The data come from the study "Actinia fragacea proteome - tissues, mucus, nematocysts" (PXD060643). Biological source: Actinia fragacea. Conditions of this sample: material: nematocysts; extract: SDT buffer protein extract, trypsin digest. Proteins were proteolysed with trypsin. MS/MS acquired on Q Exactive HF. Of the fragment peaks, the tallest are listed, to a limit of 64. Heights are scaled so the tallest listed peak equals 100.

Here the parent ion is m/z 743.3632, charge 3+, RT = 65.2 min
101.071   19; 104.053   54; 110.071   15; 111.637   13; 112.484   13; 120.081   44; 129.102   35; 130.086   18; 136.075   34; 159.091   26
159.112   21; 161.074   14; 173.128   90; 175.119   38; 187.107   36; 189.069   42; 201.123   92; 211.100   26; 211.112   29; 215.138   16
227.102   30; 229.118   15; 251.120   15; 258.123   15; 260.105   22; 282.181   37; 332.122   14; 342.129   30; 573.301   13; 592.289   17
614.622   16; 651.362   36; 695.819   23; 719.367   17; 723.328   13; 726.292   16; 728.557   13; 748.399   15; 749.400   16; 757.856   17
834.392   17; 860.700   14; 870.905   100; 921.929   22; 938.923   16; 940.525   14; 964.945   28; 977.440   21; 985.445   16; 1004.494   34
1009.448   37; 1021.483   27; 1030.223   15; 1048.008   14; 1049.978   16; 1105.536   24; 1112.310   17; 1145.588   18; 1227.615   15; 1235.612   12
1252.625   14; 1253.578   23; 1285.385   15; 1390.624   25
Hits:
- VSLSTPEDFFTAVDKQDSNK | high
Modifications: none
Calculated mass: 2227.0645 Da
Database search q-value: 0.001
Source protein: alpha-mannosidase (LOC116306334, A0A6P8J3R6)
Residues: 491-510
Measured neutral mass: 2227.068 Da
Peak assignments: immonium Q (101.071) | immonium F (120.081) | y1-H2O (129.102) | y1-NH3 (130.086) | a2 (159.112) | b2 (187.107) | b3-H2O (282.181) | int PED (342.129) | y6 (719.367) | y13^2 (757.856) | y7 (834.392) | y15^2 (870.905) | y17^2 (964.945) | y9 (1004.494) | y18^2 (1021.483) | y10 (1105.536) | y11 (1252.625)
Probably co-isolated: MGASTEYVHMLNATMC[Carbamidomethyl]AVSR (3+, m/z 743.67): y1 (175.119) | b2 (189.069) | b3 (260.105) | y5 (592.289) | y6 (723.328) | y9 (1009.448) | y11 (1253.578)